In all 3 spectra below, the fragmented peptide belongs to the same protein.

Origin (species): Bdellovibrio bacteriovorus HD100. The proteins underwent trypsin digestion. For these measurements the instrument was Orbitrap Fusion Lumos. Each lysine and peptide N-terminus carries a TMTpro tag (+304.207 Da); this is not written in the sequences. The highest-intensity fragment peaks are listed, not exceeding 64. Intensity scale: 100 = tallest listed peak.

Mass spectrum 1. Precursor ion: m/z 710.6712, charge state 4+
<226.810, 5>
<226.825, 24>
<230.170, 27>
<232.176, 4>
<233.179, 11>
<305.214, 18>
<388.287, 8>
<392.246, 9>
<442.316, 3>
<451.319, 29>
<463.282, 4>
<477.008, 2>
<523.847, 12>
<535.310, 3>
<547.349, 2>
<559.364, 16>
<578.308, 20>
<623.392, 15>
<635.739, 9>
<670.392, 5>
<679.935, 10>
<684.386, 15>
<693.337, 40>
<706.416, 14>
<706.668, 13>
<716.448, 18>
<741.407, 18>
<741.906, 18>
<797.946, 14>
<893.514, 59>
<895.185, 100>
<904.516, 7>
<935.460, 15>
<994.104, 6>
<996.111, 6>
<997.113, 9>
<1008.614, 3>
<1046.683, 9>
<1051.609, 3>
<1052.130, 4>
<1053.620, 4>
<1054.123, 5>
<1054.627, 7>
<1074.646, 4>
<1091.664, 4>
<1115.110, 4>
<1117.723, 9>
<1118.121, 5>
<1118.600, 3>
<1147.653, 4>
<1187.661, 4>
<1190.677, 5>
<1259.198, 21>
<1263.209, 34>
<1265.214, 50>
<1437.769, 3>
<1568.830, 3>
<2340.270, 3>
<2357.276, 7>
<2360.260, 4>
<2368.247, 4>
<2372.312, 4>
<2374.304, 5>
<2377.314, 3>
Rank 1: SADDLEKNIQAYKK
Confidence: 99%
Ions assigned:
<226.810, 5> "?"
<226.825, 24> "?"
<230.170, 27> "?"
<232.176, 4> "?"
<233.179, 11> "?"
<305.214, 18> "tag ion"
<388.287, 8> "?"
<392.246, 9> "b1"
<442.316, 3> "y2++"
<451.319, 29> "y1"
<463.282, 4> "b2"
<477.008, 2> "?"
<523.847, 12> "y3++"
<535.310, 3> "?"
<547.349, 2> "?"
<559.364, 16> "y4++"
<578.308, 20> "b3"
<623.392, 15> "y5++"
<635.739, 9> "y8+++"
<670.392, 5> "?"
<679.935, 10> "y6++"
<684.386, 15> "b7++"
<693.337, 40> "b4"
<706.416, 14> "parent-NH3++++"
<706.668, 13> "parent-NH3++++ isotope"
<716.448, 18> "y10+++"
<741.407, 18> "b8++"
<741.906, 18> "b8++ isotope"
<797.946, 14> "b9++"
<893.514, 59> "?"
<895.185, 100> "?"
<904.516, 7> "?"
<935.460, 15> "b6"
<994.104, 6> "?"
<996.111, 6> "?"
<997.113, 9> "?"
<1008.614, 3> "y9-H2O++"
<1046.683, 9> "y3"
<1051.609, 3> "?"
<1052.130, 4> "?"
<1053.620, 4> "?"
<1054.123, 5> "?"
<1054.627, 7> "?"
<1074.646, 4> "?"
<1091.664, 4> "?"
<1115.110, 4> "?"
<1117.723, 9> "y4"
<1118.121, 5> "?"
<1118.600, 3> "?"
<1147.653, 4> "?"
<1187.661, 4> "?"
<1190.677, 5> "?"
<1259.198, 21> "?"
<1263.209, 34> "?"
<1265.214, 50> "?"
<1437.769, 3> "?"
<1568.830, 3> "?"
<2340.270, 3> "?"
<2357.276, 7> "?"
<2360.260, 4> "?"
<2368.247, 4> "?"
<2372.312, 4> "b13-NH3"
<2374.304, 5> "?"
<2377.314, 3> "?"

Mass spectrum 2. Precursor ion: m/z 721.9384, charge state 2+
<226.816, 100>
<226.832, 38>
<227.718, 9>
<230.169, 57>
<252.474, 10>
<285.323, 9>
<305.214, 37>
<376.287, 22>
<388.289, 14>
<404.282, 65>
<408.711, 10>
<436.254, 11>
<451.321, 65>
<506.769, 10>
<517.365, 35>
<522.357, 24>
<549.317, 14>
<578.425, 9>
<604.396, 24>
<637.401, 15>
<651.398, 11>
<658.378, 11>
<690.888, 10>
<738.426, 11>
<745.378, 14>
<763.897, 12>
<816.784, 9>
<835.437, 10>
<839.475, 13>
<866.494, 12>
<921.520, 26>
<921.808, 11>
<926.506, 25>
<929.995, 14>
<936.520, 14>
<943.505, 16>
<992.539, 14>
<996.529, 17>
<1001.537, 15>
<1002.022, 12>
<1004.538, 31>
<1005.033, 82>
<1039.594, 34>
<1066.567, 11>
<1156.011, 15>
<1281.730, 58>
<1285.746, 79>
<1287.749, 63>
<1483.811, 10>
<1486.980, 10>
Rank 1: VLSTSEAK
Confidence: 99%
Ions assigned:
<226.816, 100> "?"
<226.832, 38> "?"
<227.718, 9> "?"
<230.169, 57> "?"
<252.474, 10> "?"
<285.323, 9> "?"
<305.214, 37> "tag ion"
<376.287, 22> "a1"
<388.289, 14> "?"
<404.282, 65> "b1"
<408.711, 10> "?"
<436.254, 11> "?"
<451.321, 65> "y1"
<506.769, 10> "?"
<517.365, 35> "b2"
<522.357, 24> "y2"
<549.317, 14> "?"
<578.425, 9> "?"
<604.396, 24> "b3"
<637.401, 15> "?"
<651.398, 11> "y3"
<658.378, 11> "?"
<690.888, 10> "?"
<738.426, 11> "y4"
<745.378, 14> "?"
<763.897, 12> "?"
<816.784, 9> "?"
<835.437, 10> "?"
<839.475, 13> "y5"
<866.494, 12> "?"
<921.520, 26> "b6"
<921.808, 11> "?"
<926.506, 25> "y6"
<929.995, 14> "?"
<936.520, 14> "?"
<943.505, 16> "?"
<992.539, 14> "?"
<996.529, 17> "?"
<1001.537, 15> "?"
<1002.022, 12> "?"
<1004.538, 31> "?"
<1005.033, 82> "?"
<1039.594, 34> "y7"
<1066.567, 11> "?"
<1156.011, 15> "?"
<1281.730, 58> "?"
<1285.746, 79> "?"
<1287.749, 63> "?"
<1483.811, 10> "?"
<1486.980, 10> "?"

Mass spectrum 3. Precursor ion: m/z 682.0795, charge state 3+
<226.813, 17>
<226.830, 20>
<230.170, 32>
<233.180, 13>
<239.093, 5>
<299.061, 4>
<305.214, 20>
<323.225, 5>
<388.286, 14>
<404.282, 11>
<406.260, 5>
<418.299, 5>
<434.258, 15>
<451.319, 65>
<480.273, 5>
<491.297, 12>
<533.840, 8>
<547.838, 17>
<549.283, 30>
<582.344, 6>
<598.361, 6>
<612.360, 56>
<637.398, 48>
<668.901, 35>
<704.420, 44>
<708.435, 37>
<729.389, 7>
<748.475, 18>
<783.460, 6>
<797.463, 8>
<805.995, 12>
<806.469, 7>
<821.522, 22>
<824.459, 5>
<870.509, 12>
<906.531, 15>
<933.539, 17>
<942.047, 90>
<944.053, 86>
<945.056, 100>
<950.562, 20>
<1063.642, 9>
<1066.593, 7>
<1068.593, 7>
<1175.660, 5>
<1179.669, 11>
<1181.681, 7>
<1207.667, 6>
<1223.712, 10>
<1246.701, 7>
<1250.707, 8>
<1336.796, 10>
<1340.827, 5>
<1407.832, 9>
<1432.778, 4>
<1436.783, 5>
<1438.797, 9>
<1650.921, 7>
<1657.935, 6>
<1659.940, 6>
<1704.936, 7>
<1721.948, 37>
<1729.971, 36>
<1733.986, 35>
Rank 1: EDKIELAWK
Confidence: 99%
Ions assigned:
<226.813, 17> "?"
<226.830, 20> "?"
<230.170, 32> "?"
<233.180, 13> "?"
<239.093, 5> "?"
<299.061, 4> "?"
<305.214, 20> "tag ion"
<323.225, 5> "?"
<388.286, 14> "?"
<404.282, 11> "?"
<406.260, 5> "a1"
<418.299, 5> "?"
<434.258, 15> "b1"
<451.319, 65> "y1"
<480.273, 5> "?"
<491.297, 12> "b3++"
<533.840, 8> "?"
<547.838, 17> "b4++"
<549.283, 30> "b2"
<582.344, 6> "?"
<598.361, 6> "?"
<612.360, 56> "b5++"
<637.398, 48> "y2"
<668.901, 35> "b6++"
<704.420, 44> "b7++"
<708.435, 37> "y3"
<729.389, 7> "?"
<748.475, 18> "y7++"
<783.460, 6> "?"
<797.463, 8> "b8++"
<805.995, 12> "y8++"
<806.469, 7> "?"
<821.522, 22> "y4"
<824.459, 5> "?"
<870.509, 12> "?"
<906.531, 15> "?"
<933.539, 17> "y5-NH3"
<942.047, 90> "?"
<944.053, 86> "?"
<945.056, 100> "?"
<950.562, 20> "y5"
<1063.642, 9> "y6"
<1066.593, 7> "?"
<1068.593, 7> "?"
<1175.660, 5> "?"
<1179.669, 11> "?"
<1181.681, 7> "?"
<1207.667, 6> "?"
<1223.712, 10> "b5"
<1246.701, 7> "?"
<1250.707, 8> "?"
<1336.796, 10> "b6"
<1340.827, 5> "?"
<1407.832, 9> "b7"
<1432.778, 4> "?"
<1436.783, 5> "?"
<1438.797, 9> "?"
<1650.921, 7> "?"
<1657.935, 6> "?"
<1659.940, 6> "?"
<1704.936, 7> "?"
<1721.948, 37> "?"
<1729.971, 36> "?"
<1733.986, 35> "?"

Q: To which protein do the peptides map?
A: Putative actin-binding protein (Bd0697, Q6MPZ1).

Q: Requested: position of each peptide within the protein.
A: EDKIELAWK (62-70), VLSTSEAK (78-85), SADDLEKNIQAYKK (100-113).

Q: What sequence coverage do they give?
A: 18% of the sequence (31 out of 170 residues).